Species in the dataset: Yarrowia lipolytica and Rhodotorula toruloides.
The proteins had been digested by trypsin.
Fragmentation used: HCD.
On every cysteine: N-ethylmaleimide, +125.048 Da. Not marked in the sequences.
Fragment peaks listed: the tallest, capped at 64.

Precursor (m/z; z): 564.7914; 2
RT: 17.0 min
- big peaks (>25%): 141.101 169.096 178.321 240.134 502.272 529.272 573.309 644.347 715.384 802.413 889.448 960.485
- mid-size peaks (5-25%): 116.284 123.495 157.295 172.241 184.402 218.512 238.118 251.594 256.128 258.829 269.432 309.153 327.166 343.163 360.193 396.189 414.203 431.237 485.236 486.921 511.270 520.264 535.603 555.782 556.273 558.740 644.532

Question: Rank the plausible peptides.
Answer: APASSAAAAANAR
Match probability: 99%

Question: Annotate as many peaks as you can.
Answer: y4 (431.237) | y5 +A (502.272) | y6 +A (573.309) | y7 +A (644.347) | y8 +A (715.384) | y9 +S (802.413) | y10 +S (889.448) | y11 +A (960.485) | y12++ +P (529.272) | b2 +AP (169.096) | b3 +A (240.134) | b4 +S (327.166) | b5 +S (414.203) | b6 +A (485.236) | b7 +A (556.273) | y12-H2O++ (520.264) | b4-H2O (309.153) | b5-H2O (396.189) | a2 (141.101) | precursor-H2O++ (555.782) | int PAS-H2O (238.118) | int PAS (256.128) | int PASS (343.163)